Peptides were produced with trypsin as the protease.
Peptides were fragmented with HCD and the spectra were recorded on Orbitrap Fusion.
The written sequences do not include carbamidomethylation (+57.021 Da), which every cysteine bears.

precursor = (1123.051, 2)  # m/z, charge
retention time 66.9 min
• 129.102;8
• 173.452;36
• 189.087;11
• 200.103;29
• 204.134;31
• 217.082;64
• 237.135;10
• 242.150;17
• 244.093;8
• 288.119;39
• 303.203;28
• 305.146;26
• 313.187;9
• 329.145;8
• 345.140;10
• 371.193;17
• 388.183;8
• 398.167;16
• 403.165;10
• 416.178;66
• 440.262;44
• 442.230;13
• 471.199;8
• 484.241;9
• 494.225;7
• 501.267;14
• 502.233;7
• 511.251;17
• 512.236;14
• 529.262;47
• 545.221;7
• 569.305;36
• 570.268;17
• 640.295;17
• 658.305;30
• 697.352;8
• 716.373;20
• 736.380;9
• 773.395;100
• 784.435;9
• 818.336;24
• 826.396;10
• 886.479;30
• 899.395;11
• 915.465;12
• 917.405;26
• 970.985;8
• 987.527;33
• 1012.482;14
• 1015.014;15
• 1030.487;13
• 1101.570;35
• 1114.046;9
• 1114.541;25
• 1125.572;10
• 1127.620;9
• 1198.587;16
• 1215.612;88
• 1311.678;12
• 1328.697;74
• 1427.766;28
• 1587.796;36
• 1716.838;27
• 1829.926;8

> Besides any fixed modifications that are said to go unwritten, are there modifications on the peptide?
No, nothing to report.

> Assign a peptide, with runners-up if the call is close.
#1 SEAQLECVINNTIGFEHVGK, 99%

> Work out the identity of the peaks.
y7 773.395, y11 1215.612, y12 1328.697, b4 416.178, b2 217.082, b5 529.262, y4 440.262, b3 288.119, y14 1587.796, y5 569.305, y10 1101.570, y9 987.527, y2 204.134, b6 658.305, y8 886.479, int AQ 200.103, y3 303.203, y13 1427.766, y15 1716.838, b8 917.405, p-NH3 2+ 1114.541, b7 818.336, y6 716.373, int QLE 371.193, int QL 242.150, b5-H2O 511.251, b6-H2O 640.295, y11-NH3 1198.587, b4-H2O 398.167, y18 2+ 1015.014, b9-H2O 1012.482, b5-NH3 512.236, a5 501.267, int EAQL 442.230, b9 1030.487, y16 2+ 915.465, y12-NH3 1311.678, a2 189.087, b8-H2O 899.395, int LEC 403.165, int HV 237.135, int AQL 313.187, p-H2O 2+ 1114.046, int EAQ 329.145, y16 1829.926, a4 388.183, int GFEH 471.199, y17-NH3 2+ 970.985, y1-H2O 129.102, int LECV 502.233

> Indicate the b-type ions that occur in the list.
b2, b3, b4, b5, b6, b7, b8 and b9.

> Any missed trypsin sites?
No.